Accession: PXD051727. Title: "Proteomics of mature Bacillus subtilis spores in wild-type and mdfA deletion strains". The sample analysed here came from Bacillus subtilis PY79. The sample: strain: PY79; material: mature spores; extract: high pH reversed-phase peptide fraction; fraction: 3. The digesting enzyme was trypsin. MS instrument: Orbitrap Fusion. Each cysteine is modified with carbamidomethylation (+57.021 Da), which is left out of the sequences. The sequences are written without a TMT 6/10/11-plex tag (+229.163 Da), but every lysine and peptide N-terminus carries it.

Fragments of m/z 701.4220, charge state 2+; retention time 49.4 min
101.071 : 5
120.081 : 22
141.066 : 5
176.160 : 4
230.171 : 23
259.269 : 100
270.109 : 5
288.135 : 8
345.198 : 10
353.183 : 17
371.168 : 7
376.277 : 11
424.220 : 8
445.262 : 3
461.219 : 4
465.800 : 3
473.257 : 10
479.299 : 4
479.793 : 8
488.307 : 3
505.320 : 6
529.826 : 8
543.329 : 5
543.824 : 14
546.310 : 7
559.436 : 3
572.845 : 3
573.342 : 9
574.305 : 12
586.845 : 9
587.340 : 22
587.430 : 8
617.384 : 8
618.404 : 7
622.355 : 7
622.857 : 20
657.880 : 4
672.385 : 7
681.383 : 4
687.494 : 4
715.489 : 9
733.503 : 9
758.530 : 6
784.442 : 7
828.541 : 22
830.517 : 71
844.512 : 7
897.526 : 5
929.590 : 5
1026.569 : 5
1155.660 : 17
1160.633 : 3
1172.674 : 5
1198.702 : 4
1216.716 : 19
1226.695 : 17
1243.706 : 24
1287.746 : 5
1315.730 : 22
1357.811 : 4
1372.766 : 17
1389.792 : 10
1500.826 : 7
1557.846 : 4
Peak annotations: cleaved tag 230.171 | y5 828.541 | b3 574.305 | y1 376.277 | b2 473.257 | b1 345.198 | a3 546.310 | b5 784.442 | y3 618.404 | y2 505.320 | imm Q 101.071 | b7 1026.569 | y6 929.590 | b6 897.526 | a2 445.262
Shortlist:
1) DQTPLLEK (near certain, 99%)
Monoisotopic mass: 1400.8281 Da
Share of listed intensity explained: 19%
Cleavages seen: 6 of 7
Organism: Bacillus subtilis
Observed mass: 1400.829 Da
Order not fixed by the main ion series: P4-L5